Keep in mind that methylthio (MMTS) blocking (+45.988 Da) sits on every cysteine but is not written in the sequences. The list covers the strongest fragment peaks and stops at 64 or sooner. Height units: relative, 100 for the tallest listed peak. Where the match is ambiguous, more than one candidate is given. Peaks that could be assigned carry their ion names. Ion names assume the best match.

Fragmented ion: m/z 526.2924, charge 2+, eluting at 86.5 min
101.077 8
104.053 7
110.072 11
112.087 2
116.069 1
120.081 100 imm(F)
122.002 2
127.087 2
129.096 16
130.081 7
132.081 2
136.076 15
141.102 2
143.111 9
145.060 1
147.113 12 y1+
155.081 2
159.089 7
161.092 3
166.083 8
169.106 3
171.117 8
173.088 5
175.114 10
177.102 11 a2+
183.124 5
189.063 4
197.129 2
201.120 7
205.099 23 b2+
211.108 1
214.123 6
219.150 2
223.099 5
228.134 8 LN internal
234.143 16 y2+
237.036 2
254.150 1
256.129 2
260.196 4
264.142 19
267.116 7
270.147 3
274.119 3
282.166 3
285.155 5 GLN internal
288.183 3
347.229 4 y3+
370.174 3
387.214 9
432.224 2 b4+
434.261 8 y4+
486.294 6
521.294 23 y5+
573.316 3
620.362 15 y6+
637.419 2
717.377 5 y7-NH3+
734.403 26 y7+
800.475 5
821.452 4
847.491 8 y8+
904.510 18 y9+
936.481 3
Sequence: FGLNVSSLSK
Estimated probability: 99%
Modifications: none | Formula: C47H78N12O15 | Calculated mass: 1050.5710 Da | Precursor mass error: -0.7 ppm | Matched intensity: 54% | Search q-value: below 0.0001 | Protein match: SAP domain-containing ribonucleoprotein (SARNP, A0A8V1A3K2) | Species: Gallus gallus | Precursor neutral mass: 1050.570 Da

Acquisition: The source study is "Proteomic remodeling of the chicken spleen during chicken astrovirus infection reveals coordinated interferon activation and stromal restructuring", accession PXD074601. Taxon: Gallus gallus. The study asks how chicken astrovirus infection, linked to white chick syndrome, changes the spleen proteome. Twenty-one-day-old specific-pathogen-free White Leghorn chickens were orally infected with the virus or given PBS, and spleens taken 4 days later were compared by label-free quantitative proteomics and integrated with earlier RNA-seq data. Recorded for this sample: strain: specific-pathogen-free White Leghorn; material: spleen; time: 4 days post-infection. Digestion enzyme: trypsin. Analysis was carried out on Q Exactive.